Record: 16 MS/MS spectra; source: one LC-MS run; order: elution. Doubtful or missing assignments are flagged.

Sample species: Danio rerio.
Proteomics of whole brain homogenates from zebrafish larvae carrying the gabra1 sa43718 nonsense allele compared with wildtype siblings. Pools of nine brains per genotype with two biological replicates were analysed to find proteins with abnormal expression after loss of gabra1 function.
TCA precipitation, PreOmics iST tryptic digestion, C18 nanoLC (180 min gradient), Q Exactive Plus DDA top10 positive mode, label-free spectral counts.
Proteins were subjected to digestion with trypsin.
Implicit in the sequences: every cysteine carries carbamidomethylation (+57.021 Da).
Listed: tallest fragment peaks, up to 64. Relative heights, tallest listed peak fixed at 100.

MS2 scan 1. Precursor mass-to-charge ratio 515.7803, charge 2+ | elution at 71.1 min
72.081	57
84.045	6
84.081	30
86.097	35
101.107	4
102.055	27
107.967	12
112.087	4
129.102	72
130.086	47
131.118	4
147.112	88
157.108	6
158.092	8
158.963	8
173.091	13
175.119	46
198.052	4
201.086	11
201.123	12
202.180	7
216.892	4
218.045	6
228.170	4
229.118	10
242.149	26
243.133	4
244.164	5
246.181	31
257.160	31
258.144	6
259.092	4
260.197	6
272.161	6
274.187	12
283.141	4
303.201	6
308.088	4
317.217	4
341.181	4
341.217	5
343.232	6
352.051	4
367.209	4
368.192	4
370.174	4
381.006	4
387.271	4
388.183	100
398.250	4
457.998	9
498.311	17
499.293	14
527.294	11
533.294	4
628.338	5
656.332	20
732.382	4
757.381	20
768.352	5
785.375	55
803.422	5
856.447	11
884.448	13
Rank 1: RQLEEEVK - 0.50; alternatively RQIEEEVK - 0.50
Precursor neutral mass: 1029.546 Da
Interpreted peaks (top candidate): 147.112 = y1+ | 129.102 = y1-H2O+ | 72.081 = immonium V | 785.375 = b6+ | 130.086 = y1-NH3+ | 86.097 = immonium L/I | 246.181 = y2+ | 84.081 = immonium K-NH3 | 102.055 = immonium E | 656.332 = b5+ | 757.381 = a6+ | 884.448 = b7+ | 527.294 = b4+ | 856.447 = y7-H2O+ | 84.045 = immonium E-H2O | 628.338 = a5+ | 768.352 = b6-NH3+ | 398.250 = b3+ | 228.170 = y2-H2O+ | 112.087 = immonium R-NH3 | 101.107 = immonium K

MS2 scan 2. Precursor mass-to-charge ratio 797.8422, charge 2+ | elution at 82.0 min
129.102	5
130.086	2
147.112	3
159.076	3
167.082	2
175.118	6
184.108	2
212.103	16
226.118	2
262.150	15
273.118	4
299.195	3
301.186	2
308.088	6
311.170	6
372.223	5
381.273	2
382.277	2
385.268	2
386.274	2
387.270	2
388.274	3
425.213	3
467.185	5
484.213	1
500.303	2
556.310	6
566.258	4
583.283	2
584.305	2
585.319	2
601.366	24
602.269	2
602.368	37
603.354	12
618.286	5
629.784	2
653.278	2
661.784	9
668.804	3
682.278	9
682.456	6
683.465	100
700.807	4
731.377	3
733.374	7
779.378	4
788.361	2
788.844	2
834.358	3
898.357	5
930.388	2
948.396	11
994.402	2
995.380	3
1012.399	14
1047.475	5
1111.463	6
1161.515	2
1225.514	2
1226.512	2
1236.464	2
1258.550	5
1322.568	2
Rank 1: TGNPNVNTDGTM[Oxidation]DSR - 0.99
Elemental formula: C60H99N21O28S
Species: Danio rerio
Precursor neutral mass: 1593.670 Da
Interpreted peaks: 262.150 = y2+ | 1012.399 = y9+ | 948.396 = y9-CH4SO+ | 661.784 = y12++ | 682.278 = y6+ | 1111.463 = y10+ | 311.170 = int PNV | 175.118 = y1+ | 618.286 = y6-CH4SO+ | 1047.475 = y10-CH4SO+ | 898.357 = y8+ | 467.185 = b5-NH3+ | 273.118 = b3+ | 566.258 = b6-NH3+ | 425.213 = int NPNV | 159.076 = b2+ | 834.358 = y8-CH4SO+ | 995.380 = y9-NH3+ | 653.278 = y12-NH3++ | 629.784 = y12-CH4SO++ | 583.283 = b6+ | 1322.568 = y12+ | 1161.515 = y11-CH4SO+ | 1226.512 = y11+ isotope | 1225.514 = y11+ | 788.844 = precursor-H2O++ | 484.213 = b5+

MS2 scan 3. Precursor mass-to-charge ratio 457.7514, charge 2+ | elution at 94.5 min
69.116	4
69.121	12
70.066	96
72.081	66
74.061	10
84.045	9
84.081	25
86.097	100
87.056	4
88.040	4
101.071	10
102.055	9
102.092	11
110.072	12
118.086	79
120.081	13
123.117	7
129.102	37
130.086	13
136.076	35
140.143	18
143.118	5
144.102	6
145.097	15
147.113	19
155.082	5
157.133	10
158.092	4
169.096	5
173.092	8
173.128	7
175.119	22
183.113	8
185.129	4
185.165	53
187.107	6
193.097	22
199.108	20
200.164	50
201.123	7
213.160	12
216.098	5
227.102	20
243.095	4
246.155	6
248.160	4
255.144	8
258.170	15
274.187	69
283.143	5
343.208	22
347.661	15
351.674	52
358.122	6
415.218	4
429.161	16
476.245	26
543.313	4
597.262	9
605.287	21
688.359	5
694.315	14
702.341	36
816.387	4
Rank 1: LVPESDVR - 0.99
Elemental formula: C39H67N11O14
Species: Danio rerio
Precursor neutral mass: 913.488 Da
Interpreted peaks: 86.097 = immonium L/I | 70.066 = immonium P | 274.187 = y2+ | 72.081 = immonium V | 185.165 = a2+ | 351.674 = y6++ | 702.341 = y6+ | 476.245 = y4+ | 175.119 = y1+ | 605.287 = y5+ | 227.102 = int PE | 199.108 = int PE-CO | 429.161 = int PESD | 213.160 = b2+ | 84.045 = immonium E-H2O | 102.055 = immonium E | 88.040 = immonium D | 158.092 = y1-NH3+

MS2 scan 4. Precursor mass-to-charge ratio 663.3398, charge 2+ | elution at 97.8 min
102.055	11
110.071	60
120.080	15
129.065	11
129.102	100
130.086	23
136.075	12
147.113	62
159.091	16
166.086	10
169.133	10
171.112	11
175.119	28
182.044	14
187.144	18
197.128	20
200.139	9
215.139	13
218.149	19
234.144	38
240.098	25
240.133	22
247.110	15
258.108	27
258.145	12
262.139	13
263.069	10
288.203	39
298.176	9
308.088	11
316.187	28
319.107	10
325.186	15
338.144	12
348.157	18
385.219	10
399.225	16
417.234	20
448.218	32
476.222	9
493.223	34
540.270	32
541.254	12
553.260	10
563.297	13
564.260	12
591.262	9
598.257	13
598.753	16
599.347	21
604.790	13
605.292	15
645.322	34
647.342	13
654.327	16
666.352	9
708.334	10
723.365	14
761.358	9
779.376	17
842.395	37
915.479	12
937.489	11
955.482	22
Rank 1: EQIIGGDVEHTK - 0.85; alternatively EAHEQLAITDAK - 0.10
Elemental formula: C56H92N16O21
Species: Danio rerio
Precursor neutral mass: 1324.665 Da
Interpreted peaks (top candidate): 129.102 = y1-H2O+ | 147.113 = y1+ | 110.071 = immonium H | 842.395 = y8+ | 258.108 = b2+ | 240.098 = b2-H2O+ | 130.086 = y1-NH3+ | 955.482 = y9+ | 654.327 = precursor-H2O++ | 102.055 = a1+ | 385.219 = y3+

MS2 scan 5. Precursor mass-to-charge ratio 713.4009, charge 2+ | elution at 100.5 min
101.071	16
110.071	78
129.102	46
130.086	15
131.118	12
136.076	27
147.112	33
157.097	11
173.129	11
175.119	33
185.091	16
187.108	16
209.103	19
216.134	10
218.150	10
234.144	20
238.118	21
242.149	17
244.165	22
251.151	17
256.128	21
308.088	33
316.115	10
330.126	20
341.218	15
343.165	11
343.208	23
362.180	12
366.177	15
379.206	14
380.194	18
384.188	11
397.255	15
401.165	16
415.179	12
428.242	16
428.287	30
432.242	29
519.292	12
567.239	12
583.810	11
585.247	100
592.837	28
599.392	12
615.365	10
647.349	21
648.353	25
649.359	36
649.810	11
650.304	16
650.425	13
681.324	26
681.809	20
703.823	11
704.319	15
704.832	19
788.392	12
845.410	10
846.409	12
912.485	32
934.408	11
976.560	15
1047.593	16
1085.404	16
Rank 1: IQHALESIHHLK - 0.99
Elemental formula: C64H104N20O17
Species: Danio rerio
Precursor neutral mass: 1424.787 Da
Interpreted peaks: 110.071 = immonium H | 129.102 = y1-H2O+ | 147.112 = y1+ | 432.242 = y7++ | 592.837 = y10++ | 648.353 = y11-NH3++ | 242.149 = b2+ | 101.071 = immonium Q | 1047.593 = y9+ | 130.086 = y1-NH3+ | 397.255 = y3+ | 976.560 = y8+ | 379.206 = b3+ | 362.180 = b3-NH3+ | 583.810 = b10++

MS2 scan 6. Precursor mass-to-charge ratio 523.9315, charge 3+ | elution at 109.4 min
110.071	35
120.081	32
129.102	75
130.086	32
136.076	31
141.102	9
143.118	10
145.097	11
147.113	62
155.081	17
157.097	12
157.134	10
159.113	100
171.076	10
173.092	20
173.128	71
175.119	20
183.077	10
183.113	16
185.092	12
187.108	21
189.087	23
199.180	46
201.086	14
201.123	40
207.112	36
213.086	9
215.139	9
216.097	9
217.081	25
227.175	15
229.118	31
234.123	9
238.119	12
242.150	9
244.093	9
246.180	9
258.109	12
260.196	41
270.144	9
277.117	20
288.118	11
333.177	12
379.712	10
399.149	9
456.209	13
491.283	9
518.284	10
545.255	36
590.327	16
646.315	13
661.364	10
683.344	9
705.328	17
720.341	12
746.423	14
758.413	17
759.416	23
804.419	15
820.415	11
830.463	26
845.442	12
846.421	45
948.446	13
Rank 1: IIAEGANGPTTPDADK - 0.90
Elemental formula: C66H108N18O26
Species: Danio rerio
Precursor neutral mass: 1568.773 Da
Interpreted peaks: 129.102 = y1-H2O+ | 147.113 = y1+ | 199.180 = a2+ | 545.255 = y5+ | 130.086 = y1-NH3+ | 227.175 = b2+ | 333.177 = y3+ | 720.341 = y15-NH3++

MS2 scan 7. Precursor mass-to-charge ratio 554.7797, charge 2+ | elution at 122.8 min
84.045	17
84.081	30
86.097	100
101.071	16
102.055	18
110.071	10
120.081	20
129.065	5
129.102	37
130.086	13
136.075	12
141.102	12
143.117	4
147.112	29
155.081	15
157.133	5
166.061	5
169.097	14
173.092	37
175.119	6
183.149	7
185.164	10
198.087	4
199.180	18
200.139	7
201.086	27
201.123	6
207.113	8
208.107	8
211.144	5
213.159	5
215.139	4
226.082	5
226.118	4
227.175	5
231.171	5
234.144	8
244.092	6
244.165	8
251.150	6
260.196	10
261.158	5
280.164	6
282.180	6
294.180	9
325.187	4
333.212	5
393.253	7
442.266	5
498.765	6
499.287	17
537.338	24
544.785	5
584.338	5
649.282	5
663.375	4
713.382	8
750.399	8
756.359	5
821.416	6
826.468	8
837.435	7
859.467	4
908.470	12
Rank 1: AEAGDEYLIK - 0.90
Elemental formula: C49H77N11O18
Species: Danio rerio
Precursor neutral mass: 1107.545 Da
Interpreted peaks: 86.097 = immonium L/I | 173.092 = a2+ | 129.102 = y1-H2O+ | 84.081 = immonium K-NH3 | 147.112 = y1+ | 201.086 = b2+ | 102.055 = immonium E | 84.045 = immonium E-H2O | 130.086 = y1-NH3+ | 908.470 = y8+ | 136.075 = immonium Y | 260.196 = y2+ | 837.435 = y7+ | 244.092 = int AGD

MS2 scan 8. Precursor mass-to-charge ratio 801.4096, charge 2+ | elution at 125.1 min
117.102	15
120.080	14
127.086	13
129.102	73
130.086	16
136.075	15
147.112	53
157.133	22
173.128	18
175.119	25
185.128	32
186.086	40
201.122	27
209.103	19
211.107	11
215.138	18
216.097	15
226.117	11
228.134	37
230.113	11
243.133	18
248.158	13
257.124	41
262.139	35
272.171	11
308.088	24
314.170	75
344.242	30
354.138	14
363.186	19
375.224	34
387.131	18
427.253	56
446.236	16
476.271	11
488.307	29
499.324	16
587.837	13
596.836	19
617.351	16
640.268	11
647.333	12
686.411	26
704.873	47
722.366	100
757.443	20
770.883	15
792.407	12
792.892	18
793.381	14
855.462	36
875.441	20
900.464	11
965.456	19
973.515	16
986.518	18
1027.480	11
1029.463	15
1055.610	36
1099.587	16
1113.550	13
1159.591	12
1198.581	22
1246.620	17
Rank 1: NAAVTNGVEVNGLSEK - 0.99
Elemental formula: C66H112N20O26
Species: Danio rerio
Precursor neutral mass: 1600.805 Da
Interpreted peaks: 129.102 = y1-H2O+ | 147.112 = y1+ | 257.124 = b3+ | 186.086 = b2+ | 875.441 = y8+ | 363.186 = y3+ | 792.892 = precursor-NH3++ | 1246.620 = y12+ | 130.086 = y1-NH3+ | 647.333 = y6+ | 792.407 = precursor-H2O++ | 476.271 = y4+

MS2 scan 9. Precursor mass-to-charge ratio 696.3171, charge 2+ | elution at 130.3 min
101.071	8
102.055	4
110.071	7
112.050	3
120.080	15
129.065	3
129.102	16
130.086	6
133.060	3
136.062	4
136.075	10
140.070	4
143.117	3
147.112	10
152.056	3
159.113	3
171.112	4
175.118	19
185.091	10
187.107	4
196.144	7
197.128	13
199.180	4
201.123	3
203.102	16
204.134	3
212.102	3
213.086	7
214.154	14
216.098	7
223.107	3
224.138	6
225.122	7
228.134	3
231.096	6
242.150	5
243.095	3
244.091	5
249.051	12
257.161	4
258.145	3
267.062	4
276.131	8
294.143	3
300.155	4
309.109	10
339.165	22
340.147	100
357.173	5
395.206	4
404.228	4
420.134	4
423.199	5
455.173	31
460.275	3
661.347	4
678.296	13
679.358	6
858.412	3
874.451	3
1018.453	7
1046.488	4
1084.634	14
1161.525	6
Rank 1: TEDGDADIDALEK - 0.90
Elemental formula: C56H90N14O27
Species: Danio rerio
Precursor neutral mass: 1390.620 Da
Interpreted peaks: 129.102 = y1-H2O+ | 203.102 = a2+ | 147.112 = y1+ | 213.086 = b2-H2O+ | 231.096 = b2+ | 130.086 = y1-NH3+ | 1161.525 = y11+ | 102.055 = immonium E | 1046.488 = y10+ | 258.145 = y2-H2O+ | 460.275 = y4+ | 874.451 = y8+

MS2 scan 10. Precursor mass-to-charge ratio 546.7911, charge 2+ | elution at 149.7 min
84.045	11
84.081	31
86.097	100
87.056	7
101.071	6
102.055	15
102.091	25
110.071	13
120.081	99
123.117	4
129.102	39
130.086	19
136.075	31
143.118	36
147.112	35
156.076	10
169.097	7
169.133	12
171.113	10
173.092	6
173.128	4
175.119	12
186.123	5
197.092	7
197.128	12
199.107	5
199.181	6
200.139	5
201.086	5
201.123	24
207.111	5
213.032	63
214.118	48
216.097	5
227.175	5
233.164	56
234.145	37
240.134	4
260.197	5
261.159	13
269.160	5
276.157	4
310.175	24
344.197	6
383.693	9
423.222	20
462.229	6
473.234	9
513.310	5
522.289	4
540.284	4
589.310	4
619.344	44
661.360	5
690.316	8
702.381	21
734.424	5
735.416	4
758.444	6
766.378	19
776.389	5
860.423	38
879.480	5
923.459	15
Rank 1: VNLPEFM[Oxidation]VK - 0.99
Elemental formula: C50H81N11O14S
Species: Danio rerio
Precursor neutral mass: 1091.568 Da
Interpreted peaks: 86.097 = immonium L/I | 120.081 = immonium F | 214.118 = b2+ | 129.102 = y1-H2O+ | 147.112 = y1+ | 84.081 = immonium K-NH3 | 310.175 = b3-NH3+ | 702.381 = y6-CH4SO+ | 766.378 = y6+ | 130.086 = y1-NH3+ | 102.055 = immonium E | 84.045 = immonium E-H2O | 383.693 = y6++ | 197.092 = b2-NH3+ | 87.056 = immonium N | 186.123 = a2+ | 540.284 = y4+

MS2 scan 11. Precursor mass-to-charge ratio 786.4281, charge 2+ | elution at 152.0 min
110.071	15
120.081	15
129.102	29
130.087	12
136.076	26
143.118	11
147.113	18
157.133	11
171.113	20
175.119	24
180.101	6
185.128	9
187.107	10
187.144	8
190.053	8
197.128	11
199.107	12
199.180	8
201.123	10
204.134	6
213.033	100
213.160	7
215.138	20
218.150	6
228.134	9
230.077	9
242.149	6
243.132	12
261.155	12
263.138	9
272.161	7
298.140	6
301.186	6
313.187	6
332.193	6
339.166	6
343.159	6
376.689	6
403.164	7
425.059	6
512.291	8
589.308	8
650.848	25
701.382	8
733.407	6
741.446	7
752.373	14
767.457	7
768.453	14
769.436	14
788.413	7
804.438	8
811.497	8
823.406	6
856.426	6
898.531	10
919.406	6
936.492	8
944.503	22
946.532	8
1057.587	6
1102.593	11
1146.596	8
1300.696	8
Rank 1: GLTPTGM[Oxidation]LPSGVLAGGK - 0.99
Elemental formula: C68H118N18O22S
Species: Danio rerio
Precursor neutral mass: 1570.842 Da
Interpreted peaks: 129.102 = y1-H2O+ | 650.848 = y14++ | 171.113 = b2+ | 147.113 = y1+ | 130.087 = y1-NH3+ | 261.155 = y3+ | 143.118 = a2+ | 1102.593 = y12+ | 187.107 = y2-NH3+ | 898.531 = y10+ | 1300.696 = y14+ | 272.161 = b3+ | 403.164 = int PTGM[Oxidation] | 332.193 = y4+ | 242.149 = int LAG | 204.134 = y2+

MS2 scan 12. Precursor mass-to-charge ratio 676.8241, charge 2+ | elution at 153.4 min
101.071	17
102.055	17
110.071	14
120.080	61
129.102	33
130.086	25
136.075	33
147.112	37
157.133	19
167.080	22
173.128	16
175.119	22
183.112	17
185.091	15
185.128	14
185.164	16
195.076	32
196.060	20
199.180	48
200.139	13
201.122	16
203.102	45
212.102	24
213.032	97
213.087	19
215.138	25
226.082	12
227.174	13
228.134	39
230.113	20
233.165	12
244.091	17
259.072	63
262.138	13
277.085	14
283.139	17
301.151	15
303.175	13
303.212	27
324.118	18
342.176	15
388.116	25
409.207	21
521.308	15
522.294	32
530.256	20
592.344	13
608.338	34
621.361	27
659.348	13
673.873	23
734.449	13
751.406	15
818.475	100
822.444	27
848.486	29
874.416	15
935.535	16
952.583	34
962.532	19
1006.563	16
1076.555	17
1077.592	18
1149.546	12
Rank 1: EM[Oxidation]EEPLSGFGIK - 0.90
Elemental formula: C59H93N13O21S
Species: Danio rerio
Precursor neutral mass: 1351.634 Da
Interpreted peaks: 818.475 = y8+ | 259.072 = b2-H2O+ | 120.080 = immonium F | 147.112 = y1+ | 608.338 = y6+ | 129.102 = y1-H2O+ | 130.086 = y1-NH3+ | 388.116 = b3-H2O+ | 213.087 = b2-CH4SO+ | 1076.555 = y10+ | 102.055 = a1+ | 521.308 = y5+ | 277.085 = b2+

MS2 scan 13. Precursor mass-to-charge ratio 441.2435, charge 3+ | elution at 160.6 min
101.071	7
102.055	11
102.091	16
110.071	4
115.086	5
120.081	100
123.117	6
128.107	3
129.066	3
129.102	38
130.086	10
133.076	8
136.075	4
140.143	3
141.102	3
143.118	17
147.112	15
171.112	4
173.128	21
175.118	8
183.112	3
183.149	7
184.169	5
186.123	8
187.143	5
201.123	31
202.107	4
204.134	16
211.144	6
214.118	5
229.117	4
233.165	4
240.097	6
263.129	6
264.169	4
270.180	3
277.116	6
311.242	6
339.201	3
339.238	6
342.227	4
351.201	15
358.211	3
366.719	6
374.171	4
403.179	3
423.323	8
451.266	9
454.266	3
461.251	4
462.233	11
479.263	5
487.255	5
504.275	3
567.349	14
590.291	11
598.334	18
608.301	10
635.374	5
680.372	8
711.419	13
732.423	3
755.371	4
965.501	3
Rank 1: DLKPIFEQFGK - 0.65; alternatively DLKPLFEQFGK - 0.30
Precursor neutral mass: 1320.709 Da
Interpreted peaks (top candidate): 120.081 = immonium F | 129.102 = y1-H2O+ | 201.123 = a2+ | 204.134 = y2+ | 147.112 = y1+ | 351.201 = y3+ | 567.349 = b5+ | 102.055 = immonium E | 590.291 = y5-H2O+ | 462.233 = y4-NH3+ | 608.301 = y5+ | 130.086 = y1-NH3+ | 186.123 = y2-H2O+ | 183.149 = int PI-CO | 101.071 = immonium Q | 339.238 = int LKP | 277.116 = int FE | 211.144 = int PI | 479.263 = y4+ | 487.255 = int PIFE | 755.371 = y6+ | 229.117 = b2+ | 461.251 = y4-H2O+ | 358.211 = int PIF | 454.266 = b4+ | 339.201 = b3-H2O+ | 965.501 = y8+

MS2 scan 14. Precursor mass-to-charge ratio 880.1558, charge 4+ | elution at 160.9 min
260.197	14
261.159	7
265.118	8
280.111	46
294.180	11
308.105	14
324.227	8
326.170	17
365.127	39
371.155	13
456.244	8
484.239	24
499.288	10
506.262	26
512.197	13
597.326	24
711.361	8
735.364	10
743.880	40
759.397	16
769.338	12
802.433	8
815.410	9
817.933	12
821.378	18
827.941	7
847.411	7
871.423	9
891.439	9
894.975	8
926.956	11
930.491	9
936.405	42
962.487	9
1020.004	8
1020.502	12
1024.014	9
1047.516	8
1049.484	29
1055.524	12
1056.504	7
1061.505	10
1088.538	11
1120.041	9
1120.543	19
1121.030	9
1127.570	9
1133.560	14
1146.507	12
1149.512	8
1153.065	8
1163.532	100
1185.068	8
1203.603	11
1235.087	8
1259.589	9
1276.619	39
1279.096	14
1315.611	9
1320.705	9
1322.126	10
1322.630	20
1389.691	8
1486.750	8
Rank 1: CFGFVTYSSTEEADAAM[Oxidation]SARPHIVDGNNVDLK - 0.90
Elemental formula: C150H229N41O53S2
Species: Danio rerio
Precursor neutral mass: 3516.594 Da
Interpreted peaks: 280.111 = a2+ | 365.127 = b3+ | 1322.630 = y25++ isotope | 1120.543 = y21++ isotope | 759.397 = y7+ | 308.105 = b2+ | 260.197 = y2+ | 512.197 = b4+ | 1055.524 = y20++ | 1020.502 = y19++ isotope | 817.933 = y15++ | 926.956 = y17++ | 1322.126 = y25++ | 1320.705 = y12+ | 930.491 = y18-CH4SO++ | 1120.041 = y21++ | 891.439 = y16++ | 962.487 = y18++ | 1235.087 = y23++ | 1020.004 = y19++ | 894.975 = y17-CH4SO++

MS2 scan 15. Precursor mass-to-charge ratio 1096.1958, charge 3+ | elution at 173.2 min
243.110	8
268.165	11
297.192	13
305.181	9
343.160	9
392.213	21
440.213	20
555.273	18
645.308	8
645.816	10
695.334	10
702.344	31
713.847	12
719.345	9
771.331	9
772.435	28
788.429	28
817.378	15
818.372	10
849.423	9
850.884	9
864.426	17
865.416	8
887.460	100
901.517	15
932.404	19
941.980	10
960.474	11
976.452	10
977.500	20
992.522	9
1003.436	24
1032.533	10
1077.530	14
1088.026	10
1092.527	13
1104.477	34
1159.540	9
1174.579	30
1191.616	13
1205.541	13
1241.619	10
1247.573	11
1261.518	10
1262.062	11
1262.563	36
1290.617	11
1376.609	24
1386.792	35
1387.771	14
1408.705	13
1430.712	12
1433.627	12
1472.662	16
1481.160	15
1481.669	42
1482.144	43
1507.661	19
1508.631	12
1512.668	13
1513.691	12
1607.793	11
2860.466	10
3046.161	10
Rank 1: LVLPGGIDTSVHLNESFMNGTTADDFYSGTK - 0.90
Elemental formula: C144H220N36O50S
Species: Danio rerio
Precursor neutral mass: 3285.566 Da
Interpreted peaks: 1481.669 = y28++ isotope | 1262.563 = y12+ | 1104.477 = y10+ | 702.344 = y6+ | 1003.436 = y9+ | 1376.609 = y13+ | 392.213 = y4+ | 440.213 = int PGGID | 932.404 = y8+ | 1507.661 = y14+ | 555.273 = y5+ | 1472.662 = y28-NH3++ | 817.378 = y7+ | 1481.160 = y28++ | 1205.541 = y11+ | 268.165 = int LPG | 1032.533 = b20-H2O++ | 305.181 = y3+ | 343.160 = y6-NH3++

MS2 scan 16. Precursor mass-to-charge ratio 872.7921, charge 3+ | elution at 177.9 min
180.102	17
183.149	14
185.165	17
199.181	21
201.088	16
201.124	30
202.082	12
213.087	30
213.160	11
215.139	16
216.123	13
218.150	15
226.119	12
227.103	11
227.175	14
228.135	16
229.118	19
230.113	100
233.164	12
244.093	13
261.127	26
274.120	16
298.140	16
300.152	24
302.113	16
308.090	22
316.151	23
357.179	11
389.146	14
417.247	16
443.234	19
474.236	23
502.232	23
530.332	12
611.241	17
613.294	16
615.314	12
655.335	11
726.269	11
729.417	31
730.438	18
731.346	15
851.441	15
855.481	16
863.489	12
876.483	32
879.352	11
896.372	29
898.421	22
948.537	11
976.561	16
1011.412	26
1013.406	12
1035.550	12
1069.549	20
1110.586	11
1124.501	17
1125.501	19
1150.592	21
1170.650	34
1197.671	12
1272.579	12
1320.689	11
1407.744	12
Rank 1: AEVQNLGGELVVSGLDSAM[Oxidation]SLIQAAK - 0.99
Elemental formula: C111H190N30O40S
Species: Danio rerio
Precursor neutral mass: 2615.354 Da
Interpreted peaks: 201.124 = y2-NH3+ | 300.152 = b3+ | 898.421 = b9+ | 1150.592 = y11+ | 730.438 = y7+ | 201.088 = b2+ | 417.247 = y4+ | 218.150 = y2+ | 1035.550 = y10+ | 530.332 = y5+ | 655.335 = b6+ | 1320.689 = y13+ | 1110.586 = b11+ | 948.537 = y9+